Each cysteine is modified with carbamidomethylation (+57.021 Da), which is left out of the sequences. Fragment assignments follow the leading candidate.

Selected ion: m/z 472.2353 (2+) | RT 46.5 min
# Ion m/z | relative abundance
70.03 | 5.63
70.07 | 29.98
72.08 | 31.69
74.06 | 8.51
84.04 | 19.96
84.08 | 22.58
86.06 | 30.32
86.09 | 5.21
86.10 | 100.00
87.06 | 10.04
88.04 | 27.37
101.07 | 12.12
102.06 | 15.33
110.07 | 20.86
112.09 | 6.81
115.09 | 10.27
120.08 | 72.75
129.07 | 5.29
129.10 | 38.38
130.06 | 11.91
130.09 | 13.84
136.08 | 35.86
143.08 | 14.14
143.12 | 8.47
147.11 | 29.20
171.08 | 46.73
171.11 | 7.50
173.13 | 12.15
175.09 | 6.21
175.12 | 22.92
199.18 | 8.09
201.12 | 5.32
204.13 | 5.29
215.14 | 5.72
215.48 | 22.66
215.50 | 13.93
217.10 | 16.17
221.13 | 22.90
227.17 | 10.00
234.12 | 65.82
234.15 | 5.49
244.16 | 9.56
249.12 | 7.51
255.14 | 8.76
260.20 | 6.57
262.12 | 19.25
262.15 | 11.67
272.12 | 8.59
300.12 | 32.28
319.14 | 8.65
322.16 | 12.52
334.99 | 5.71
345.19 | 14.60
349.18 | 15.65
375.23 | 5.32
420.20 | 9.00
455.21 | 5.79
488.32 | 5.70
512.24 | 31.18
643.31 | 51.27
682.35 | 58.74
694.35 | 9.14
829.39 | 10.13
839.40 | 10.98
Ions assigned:
175.12  y1 +R
262.15  y2 +S
349.18  y3 +S
512.24  y4 +Y
682.35  y6 +GL
262.12  b2 +NF
319.14  b3 +G
87.06  a1
234.12  a2
86.10  imm L/I
112.09  imm R-NH3
120.08  imm F
136.08  imm Y
Matches:
1) NFGLYSSR 0.99
Mods: none | Intensity explained: 38% | Bonds covered: 6 of 7 | Precursor neutral mass: 942.456 Da | Residues whose order the peaks leave open: N1-F2

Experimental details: Protein digestion was performed with trypsin. The instrument was Q Exactive HF-X, and the fragmentation method was HCD.